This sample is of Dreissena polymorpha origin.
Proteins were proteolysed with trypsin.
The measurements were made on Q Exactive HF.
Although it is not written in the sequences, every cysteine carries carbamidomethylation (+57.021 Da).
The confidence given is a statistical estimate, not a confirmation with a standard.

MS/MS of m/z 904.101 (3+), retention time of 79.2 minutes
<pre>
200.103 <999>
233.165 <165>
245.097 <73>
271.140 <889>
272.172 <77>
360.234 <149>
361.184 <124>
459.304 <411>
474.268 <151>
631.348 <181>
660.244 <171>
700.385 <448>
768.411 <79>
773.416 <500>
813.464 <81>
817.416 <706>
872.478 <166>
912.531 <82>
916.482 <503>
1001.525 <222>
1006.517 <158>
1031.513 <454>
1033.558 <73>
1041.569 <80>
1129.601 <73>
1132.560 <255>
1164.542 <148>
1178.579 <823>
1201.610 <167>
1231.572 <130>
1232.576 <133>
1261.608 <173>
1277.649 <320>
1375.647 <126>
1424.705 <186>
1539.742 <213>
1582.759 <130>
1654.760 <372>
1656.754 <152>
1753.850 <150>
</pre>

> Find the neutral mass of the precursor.
In daltons, 2709.281, from (m/z − 1.00728) × 3.

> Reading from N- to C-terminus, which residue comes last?
Arginine [R].

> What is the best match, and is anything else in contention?
AQALSNDGSLVDDFVFDVGEGDVGKR (0.99)

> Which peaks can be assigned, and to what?
b2 200.103 | b3 271.140 | y11 1178.579 | y8 817.416 | y9 916.482 | y10 1031.513 | y4 459.304 | y15 1654.760 | y12 1277.649 | y14 1539.742 | y13 1424.705 | y6 631.348 | y16 1753.850 | y3 360.234

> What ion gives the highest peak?
You are looking at b2 at m/z 200.103, which corresponds to the first 2 residues (AQ), charge 1+.